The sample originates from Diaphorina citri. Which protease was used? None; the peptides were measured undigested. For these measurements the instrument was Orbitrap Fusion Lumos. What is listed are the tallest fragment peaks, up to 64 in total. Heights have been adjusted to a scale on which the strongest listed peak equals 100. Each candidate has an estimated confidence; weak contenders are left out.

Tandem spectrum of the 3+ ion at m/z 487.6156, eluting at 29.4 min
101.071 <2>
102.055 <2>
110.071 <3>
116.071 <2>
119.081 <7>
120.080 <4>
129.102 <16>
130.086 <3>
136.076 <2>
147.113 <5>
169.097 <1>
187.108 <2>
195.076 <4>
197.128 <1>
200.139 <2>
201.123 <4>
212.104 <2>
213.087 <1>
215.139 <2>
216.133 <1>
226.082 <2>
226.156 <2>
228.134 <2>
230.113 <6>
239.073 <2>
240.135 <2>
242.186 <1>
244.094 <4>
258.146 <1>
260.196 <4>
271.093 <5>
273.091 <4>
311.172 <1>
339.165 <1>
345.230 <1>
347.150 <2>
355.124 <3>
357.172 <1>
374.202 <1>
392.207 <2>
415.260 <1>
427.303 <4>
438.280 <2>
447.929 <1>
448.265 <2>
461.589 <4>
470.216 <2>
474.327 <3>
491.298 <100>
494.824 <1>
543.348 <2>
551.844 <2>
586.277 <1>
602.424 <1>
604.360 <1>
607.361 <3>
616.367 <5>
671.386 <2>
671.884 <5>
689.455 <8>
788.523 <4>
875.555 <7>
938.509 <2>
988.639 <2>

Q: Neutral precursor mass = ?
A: 1459.825 Da. Working: subtract the proton mass 1.00728 from the m/z, then multiply by 3.

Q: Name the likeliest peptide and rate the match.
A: TQENLSVSKTLLK [near certain]

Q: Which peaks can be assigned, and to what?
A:
imm Q: 101.071
imm E: 102.055
y1-H2O: 129.102
y1-NH3: 130.086
y1: 147.113
b2-H2O: 212.104
b2-NH3: 213.087
b2: 230.113
y2-H2O: 242.186
y2: 260.196
y6++: 345.230
y8++: 438.280
y4: 474.327
y9++: 494.824
y10++: 551.844
b5: 586.277
y5: 602.424
y11-H2O++: 607.361
y11++: 616.367
y12-H2O++: 671.386
y12-NH3++: 671.884
y6: 689.455
y7: 788.523
y8: 875.555
y9: 988.639

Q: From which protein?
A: Adhesive plaque matrix protein-like (LOC113472239, A0A3Q0JGZ0), residues 42 to 54.